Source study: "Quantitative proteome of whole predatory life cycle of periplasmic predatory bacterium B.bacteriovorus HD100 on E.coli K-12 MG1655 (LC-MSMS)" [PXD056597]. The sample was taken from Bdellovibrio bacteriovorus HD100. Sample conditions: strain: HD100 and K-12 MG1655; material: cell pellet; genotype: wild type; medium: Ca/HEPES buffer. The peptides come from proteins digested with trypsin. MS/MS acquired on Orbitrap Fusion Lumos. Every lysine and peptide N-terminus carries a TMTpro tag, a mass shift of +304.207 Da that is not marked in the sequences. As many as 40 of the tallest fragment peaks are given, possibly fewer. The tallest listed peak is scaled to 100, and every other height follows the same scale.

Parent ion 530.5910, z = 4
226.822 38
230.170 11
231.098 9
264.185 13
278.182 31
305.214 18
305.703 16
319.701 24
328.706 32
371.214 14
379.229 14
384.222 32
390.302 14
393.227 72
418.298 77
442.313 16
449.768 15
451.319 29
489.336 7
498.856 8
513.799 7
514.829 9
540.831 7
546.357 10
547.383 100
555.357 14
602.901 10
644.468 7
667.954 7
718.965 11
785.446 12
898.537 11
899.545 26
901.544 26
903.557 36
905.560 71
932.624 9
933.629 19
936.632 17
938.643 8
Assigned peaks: 451.319 = y1 +K; 442.313 = y2²⁺ +K; 498.856 = y3²⁺ +L; 547.383 = y4²⁺ +P; 667.954 = y6²⁺ +LQ; 418.298 = b1 +L; 555.357 = b2 +H; 278.182 = b2²⁺; 328.706 = b3²⁺ +T; 785.446 = b4 +E; 393.227 = b4²⁺; 898.537 = b5 +L; 449.768 = b5²⁺; 513.799 = b6²⁺ +Q; 602.901 = y5-NH3²⁺; 319.701 = b3-H2O²⁺; 384.222 = b4-H2O²⁺; 390.302 = a1; 231.098 = internal TE; 305.214 = whole tag
ID: LHTELQPLKK (very high)
Error: +0.1 ppm
Share of listed intensity explained: 59%
Bonds covered: 9 of 9
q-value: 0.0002
Organism: Bdellovibrio bacteriovorus
Measured neutral mass: 2118.335 Da